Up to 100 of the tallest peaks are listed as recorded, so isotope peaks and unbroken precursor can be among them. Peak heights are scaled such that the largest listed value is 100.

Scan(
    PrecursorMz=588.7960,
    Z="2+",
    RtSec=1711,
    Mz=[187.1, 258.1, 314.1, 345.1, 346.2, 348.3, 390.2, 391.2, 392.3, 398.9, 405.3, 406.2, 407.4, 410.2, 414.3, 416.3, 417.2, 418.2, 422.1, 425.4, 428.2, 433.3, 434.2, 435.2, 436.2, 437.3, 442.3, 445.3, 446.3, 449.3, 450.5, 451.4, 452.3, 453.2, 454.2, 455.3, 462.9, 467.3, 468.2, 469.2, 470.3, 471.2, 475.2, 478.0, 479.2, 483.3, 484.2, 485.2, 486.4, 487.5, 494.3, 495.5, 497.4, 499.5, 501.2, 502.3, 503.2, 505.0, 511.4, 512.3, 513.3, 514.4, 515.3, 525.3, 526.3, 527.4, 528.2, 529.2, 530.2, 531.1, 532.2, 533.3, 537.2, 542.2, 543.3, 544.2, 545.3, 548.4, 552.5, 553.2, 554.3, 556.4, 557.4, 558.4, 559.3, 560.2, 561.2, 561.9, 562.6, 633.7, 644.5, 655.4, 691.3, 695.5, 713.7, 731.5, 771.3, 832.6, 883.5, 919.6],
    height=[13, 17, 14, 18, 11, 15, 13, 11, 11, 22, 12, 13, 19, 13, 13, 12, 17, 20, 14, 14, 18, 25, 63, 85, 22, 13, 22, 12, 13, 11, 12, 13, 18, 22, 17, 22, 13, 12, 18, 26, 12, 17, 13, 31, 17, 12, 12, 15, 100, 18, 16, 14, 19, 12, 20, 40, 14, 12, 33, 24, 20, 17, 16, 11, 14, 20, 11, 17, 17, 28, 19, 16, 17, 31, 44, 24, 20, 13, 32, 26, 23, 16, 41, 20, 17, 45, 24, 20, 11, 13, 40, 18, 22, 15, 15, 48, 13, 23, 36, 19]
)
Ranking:
1. DAASTSSAPTLR [almost certain]
Modifications: none; Chemical formula: C47H81N15O20; Error: -0.7 ppm; Backbone bonds with an ion: 7 of 11; Protein: Uncharacterized protein (TCDM_10151, V5D424); Protein positions: 715-726; Precursor neutral mass: 1175.577 Da; Order not shown by the fragments: D1-A2, P9-R12
Identified fragments: 486.4 = y4 | 731.5 = y7 | 557.4 = y5 | 644.5 = y6 | 832.6 = y8 | 691.3 = b8 | 418.2 = a5 | 558.4 = y5 M+1 | 919.6 = y9 | 428.2 = b5-H2O | 487.5 = y4 M+1 | 345.1 = b4 | 258.1 = b3 | 187.1 = b2 | 446.3 = b5

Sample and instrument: The sample material stems from Trypanosoma cruzi Dm28c. Experimental condition: strain: Dm28c; genotype: wild type. The peptides come from proteins digested with trypsin. Data acquired on LTQ Orbitrap XL ETD. Fragment masses are of low resolution, good to about 0.5 m/z.